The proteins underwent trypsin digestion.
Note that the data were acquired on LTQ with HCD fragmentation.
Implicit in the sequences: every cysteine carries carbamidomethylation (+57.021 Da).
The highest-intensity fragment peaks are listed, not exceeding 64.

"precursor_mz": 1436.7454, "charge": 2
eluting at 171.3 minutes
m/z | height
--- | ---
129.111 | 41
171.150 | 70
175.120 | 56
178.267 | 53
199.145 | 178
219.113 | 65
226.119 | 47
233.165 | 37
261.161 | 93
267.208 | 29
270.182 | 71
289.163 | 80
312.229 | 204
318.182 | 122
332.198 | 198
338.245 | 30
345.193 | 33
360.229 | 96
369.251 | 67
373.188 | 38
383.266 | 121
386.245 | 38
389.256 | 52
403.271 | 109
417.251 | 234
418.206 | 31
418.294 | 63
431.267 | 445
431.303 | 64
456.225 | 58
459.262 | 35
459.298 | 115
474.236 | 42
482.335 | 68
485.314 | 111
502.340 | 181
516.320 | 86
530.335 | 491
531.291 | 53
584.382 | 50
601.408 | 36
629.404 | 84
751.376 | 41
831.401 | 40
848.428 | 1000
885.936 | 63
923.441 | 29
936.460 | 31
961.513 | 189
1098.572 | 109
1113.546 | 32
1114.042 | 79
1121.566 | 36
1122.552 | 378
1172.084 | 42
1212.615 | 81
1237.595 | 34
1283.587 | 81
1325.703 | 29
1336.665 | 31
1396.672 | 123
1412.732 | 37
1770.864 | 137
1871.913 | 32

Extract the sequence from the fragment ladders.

The 2+ precursor ion, m/z 1436.7454, has neutral mass 2871.476 Da.

y-ion series, C-terminus onward, starting at 19.018 (water plus a proton):
y1 175.120: +156.102 = R
y2 289.163: +114.043 = N
y3 418.206: +129.043 = E
y4 531.291: +113.085 = L/I
y6 751.376: +220.085 = tentatively G + Y, order unknown
y7 848.428: +97.052 = P
y8 961.513: +113.085 = L/I
y9 1098.572: +137.059 = H
y10 1212.615: +114.043 = N
y11 1325.703: +113.088 = L/I
y12 1412.732: +87.029 = S
y? 1770.864: +358.132 = a stretch that the mass alone does not identify
y? 1871.913: +101.049 = T
Mass difference, last y ion to MH+: 1000.57 = a stretch that the mass alone does not identify

b ladder (N-terminus first), start = proton (1.007):
b2 199.145: +198.138 = a mass that would fit V + V
b3 312.229: +113.084 = L/I
b4 459.298: +147.069 = F
b5 530.335: +71.037 = A
b6 629.404: +99.069 = V

Between the cleavages of b 629.404 and y 1871.913, by the precursor mass: 372.17 = a mass that would fit W + W

What the steps support is [198.138]LFAV[372.17]T[358.132]SLNHLP[220.085]LENR; they leave the rest open. Read L as L or I.

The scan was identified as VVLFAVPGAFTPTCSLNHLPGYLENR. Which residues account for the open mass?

VV accounts for the 198.138 gap (calc. 198.137).
PGAF accounts for the 372.17 gap (calc. 372.180).
PTC[Carbamidomethyl] accounts for the 358.132 gap (calc. 358.131).
GY accounts for the 220.085 gap (calc. 220.085).
Its calculated mass is 2871.474 Da, and the precursor gives 2871.476.

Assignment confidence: 0.99
Peak assignments:
171.150  a2
175.120  y1
199.145  b2
219.113  int. FA
226.119  int. PGA
233.165  int. LF-CO
261.161  int. LF
289.163  y2
312.229  b3
318.182  int. FAV
332.198  int. LFA
360.229  int. VLF
373.188  int. PGAF
418.206  y3
431.267  int. VLFA
431.303  a4
459.298  b4
474.236  int. PGAFT
502.340  a5
530.335  b5
531.291  y4
601.408  a6
629.404  b6
751.376  y6
831.401  y7-NH3
848.428  y7
885.936  y15^2
936.460  y16^2
961.513  y8
1098.572  y9
1113.546  y20-H2O^2
1114.042  y20-NH3^2
1122.552  y20^2
1172.084  y21^2
1212.615  y10
1325.703  y11
1412.732  y12
1770.864  y15
1871.913  y16